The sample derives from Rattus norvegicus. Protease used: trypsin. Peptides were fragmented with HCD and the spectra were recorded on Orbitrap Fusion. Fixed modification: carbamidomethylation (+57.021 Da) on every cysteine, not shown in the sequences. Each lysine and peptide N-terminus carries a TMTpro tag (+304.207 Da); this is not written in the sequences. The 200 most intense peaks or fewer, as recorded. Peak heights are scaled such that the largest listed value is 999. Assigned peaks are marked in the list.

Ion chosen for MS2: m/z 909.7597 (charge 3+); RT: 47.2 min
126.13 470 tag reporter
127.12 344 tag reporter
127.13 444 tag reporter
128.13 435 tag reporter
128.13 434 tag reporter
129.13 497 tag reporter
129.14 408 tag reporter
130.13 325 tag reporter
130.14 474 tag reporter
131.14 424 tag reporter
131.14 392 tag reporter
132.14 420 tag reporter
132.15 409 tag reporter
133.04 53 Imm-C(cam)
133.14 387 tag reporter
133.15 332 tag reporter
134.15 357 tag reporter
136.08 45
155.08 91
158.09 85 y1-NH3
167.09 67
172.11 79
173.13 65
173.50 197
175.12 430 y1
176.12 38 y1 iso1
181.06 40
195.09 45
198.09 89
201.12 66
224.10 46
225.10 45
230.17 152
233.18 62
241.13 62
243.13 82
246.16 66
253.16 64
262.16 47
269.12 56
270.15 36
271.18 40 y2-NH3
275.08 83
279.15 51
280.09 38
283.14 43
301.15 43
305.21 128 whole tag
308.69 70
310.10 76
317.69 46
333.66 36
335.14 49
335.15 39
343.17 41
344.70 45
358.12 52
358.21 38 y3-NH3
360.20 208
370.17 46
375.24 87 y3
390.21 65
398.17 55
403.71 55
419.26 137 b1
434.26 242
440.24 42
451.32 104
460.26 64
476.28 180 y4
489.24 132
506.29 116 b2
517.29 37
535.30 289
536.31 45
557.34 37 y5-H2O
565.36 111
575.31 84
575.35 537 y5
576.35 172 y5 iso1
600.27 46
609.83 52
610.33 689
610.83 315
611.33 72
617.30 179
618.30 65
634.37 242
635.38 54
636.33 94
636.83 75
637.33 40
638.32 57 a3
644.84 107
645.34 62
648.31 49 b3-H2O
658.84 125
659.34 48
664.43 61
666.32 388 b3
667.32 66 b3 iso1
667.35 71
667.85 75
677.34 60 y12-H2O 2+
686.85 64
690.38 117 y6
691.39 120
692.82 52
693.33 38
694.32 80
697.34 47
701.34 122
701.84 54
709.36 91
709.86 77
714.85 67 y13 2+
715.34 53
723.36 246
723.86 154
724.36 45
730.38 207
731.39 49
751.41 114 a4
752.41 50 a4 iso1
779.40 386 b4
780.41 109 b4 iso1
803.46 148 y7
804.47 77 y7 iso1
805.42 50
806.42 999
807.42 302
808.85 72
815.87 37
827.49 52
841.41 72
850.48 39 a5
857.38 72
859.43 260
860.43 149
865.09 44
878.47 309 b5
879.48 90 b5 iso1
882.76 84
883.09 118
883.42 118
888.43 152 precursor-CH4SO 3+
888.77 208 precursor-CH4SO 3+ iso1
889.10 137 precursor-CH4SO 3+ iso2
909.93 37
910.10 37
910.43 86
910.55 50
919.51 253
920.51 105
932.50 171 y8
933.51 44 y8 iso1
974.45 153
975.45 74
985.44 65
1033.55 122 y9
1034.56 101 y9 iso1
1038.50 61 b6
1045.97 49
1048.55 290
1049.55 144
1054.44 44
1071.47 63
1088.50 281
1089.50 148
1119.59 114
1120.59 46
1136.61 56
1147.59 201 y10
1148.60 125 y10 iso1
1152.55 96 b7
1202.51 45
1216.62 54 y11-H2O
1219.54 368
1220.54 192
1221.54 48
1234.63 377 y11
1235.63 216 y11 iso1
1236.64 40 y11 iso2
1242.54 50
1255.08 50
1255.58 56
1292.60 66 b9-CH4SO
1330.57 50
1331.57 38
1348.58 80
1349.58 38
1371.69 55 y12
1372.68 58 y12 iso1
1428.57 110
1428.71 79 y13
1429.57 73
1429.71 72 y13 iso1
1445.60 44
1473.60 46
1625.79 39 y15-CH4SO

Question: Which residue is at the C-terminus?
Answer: Arginine, written R.

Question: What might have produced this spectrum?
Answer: NSCIVCNM[Oxidation]GHSNTEIDVTSLR [high, 90%]
Looks chimeric with: ETVGDLEAM[Oxidation]NEMNDELQENAR (3+), giving 246.16 (y2), 360.20 (y3), 489.24 (y4), 535.30 (b2), 617.30 (y5), 634.37 (b3), 691.39 (b4), 730.38 (y6), 806.42 (b5), 859.43 (y7), 919.51 (b6), 974.45 (y8), 1048.55 (b7), 1088.50 (y9), 1119.59 (b8), 1219.54 (y10), 1348.58 (y11)